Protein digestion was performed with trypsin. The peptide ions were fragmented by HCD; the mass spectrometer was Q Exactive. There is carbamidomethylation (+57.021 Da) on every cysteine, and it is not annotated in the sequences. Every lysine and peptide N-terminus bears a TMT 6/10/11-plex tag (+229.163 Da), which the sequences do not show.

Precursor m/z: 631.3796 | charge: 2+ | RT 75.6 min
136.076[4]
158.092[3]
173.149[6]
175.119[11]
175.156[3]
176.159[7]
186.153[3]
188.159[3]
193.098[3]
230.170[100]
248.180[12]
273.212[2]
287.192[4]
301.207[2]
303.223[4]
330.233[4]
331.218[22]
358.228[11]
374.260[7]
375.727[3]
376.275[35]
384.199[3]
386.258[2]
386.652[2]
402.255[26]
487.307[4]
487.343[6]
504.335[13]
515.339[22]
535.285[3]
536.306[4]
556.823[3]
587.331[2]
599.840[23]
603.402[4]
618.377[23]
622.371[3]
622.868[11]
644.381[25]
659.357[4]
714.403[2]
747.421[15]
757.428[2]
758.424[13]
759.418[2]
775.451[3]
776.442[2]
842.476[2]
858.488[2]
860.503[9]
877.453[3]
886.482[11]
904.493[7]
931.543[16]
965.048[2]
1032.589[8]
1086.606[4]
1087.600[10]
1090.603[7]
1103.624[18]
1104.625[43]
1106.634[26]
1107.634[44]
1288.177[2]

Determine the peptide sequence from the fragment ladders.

From precursor m/z 631.3796 and charge 2+, the neutral mass comes to 1260.745 Da.

y ladder from the C-terminus, baseline water + proton = 19.018:
y1 376.275: +357.257 = K(+229.16)
y2 504.335: +128.060 = Q
y3 618.377: +114.042 = N
y4 747.421: +129.044 = E
y5 860.503: +113.082 = L/I
y6 931.543: +71.040 = A
From the last y ion up to MH+: 330.21 = T with the terminal +229.16

The b-ion series, read from the N-terminus, with a start of 1.007 (one proton):
b1 331.218: +330.211 = T with the terminal +229.16
b2 402.255: +71.037 = A
b3 515.339: +113.084 = L/I
b4 644.381: +129.042 = E
b5 758.424: +114.043 = N
b6 886.482: +128.058 = Q
Last b ion to whole peptide (MH+, less water): 357.26 = K(+229.16)

Sequence matched: TALENQK (theoretical mass 1260.744 Da). The mass differences alone cannot distinguish L from I.

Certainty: 99%
Peak assignments: y1 = 376.275, y2 = 504.335, y3 = 618.377, y4 = 747.421, y5 = 860.503, y6 = 931.543, b1 = 331.218, b2 = 402.255, b3 = 515.339, b4 = 644.381, b5 = 758.424, b6 = 886.482, y2-NH3 = 487.307, a1 = 303.223, a2 = 374.260, a3 = 487.343, a6 = 858.488, parent-H2O++ = 622.371, parent-NH3++ = 622.868, whole tag = 230.170